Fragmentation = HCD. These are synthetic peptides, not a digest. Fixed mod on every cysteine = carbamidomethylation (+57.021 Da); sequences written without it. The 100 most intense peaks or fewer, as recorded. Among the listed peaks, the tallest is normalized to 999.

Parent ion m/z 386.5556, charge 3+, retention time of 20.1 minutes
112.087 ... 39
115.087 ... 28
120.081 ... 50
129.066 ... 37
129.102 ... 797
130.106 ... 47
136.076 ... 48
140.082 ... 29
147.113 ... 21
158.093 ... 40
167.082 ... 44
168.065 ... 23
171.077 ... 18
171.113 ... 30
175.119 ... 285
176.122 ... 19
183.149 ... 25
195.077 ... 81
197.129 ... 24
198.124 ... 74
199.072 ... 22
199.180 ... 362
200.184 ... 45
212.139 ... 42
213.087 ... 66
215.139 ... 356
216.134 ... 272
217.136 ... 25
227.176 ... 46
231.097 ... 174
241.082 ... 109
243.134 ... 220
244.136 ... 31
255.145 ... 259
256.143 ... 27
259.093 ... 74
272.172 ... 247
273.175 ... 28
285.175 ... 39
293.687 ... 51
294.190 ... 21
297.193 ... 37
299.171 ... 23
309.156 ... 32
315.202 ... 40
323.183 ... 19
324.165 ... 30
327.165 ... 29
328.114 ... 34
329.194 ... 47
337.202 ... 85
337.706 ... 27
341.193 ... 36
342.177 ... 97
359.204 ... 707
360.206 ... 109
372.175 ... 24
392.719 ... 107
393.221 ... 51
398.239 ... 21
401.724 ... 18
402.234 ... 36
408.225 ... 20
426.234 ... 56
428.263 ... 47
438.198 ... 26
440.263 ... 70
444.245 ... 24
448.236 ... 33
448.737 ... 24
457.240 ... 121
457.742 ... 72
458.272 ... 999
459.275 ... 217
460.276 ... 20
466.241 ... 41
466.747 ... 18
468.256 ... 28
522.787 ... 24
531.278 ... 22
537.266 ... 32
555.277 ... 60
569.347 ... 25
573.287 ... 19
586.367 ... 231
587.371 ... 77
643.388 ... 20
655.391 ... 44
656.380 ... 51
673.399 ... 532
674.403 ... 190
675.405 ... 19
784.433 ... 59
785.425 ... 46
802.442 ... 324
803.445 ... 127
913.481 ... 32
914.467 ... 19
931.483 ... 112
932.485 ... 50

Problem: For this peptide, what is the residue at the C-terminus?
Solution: Residue: arginine (R).

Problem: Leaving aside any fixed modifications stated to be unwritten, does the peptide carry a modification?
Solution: No modification to report.

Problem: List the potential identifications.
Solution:
- LLEESKVSPR (almost certain)

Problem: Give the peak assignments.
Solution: immonium R-17 112.09, y1-17 158.09, y1 175.12, y1 iso1 176.12, int SK-18 198.12, a2 199.18, a2 iso1 200.18, int LE-28 215.14, int SK 216.13, int SK iso1 217.14, b2 227.18, int EE-28 231.10, int EE-18 241.08, int LE 243.13, int LE iso1 244.14, y2-17 255.15, int EE 259.09, y2 272.17, y2 iso1 273.18, y5-17^2 285.18, y5^2 293.69, y5^2 iso1 294.19, int SKV-18 297.19, int SKV 315.20, y6^2 337.20, y6^2 iso1 337.71, y3-18 341.19, y3-17 342.18, y3 359.20, y3 iso1 360.21, int LEE 372.18, y7-18^2 392.72, y7-18^2 iso1 393.22, y7^2 401.72, int SKVS 402.23, y4-18 440.26, int ESKV 444.25, y8-18^2 457.24, y8-18^2 iso1 457.74, y4 458.27, y4 iso1 459.28, y4 iso2 460.28, y8^2 466.24, y8^2 iso1 466.75, y9^2 522.79, y5 586.37, y5 iso1 587.37, y6-18 655.39, y6 673.40, y6 iso1 674.40, y6 iso2 675.41, y7-18 784.43, y7 802.44, y7 iso1 803.45, y8-18 913.48, y8 931.48, y8 iso1 932.49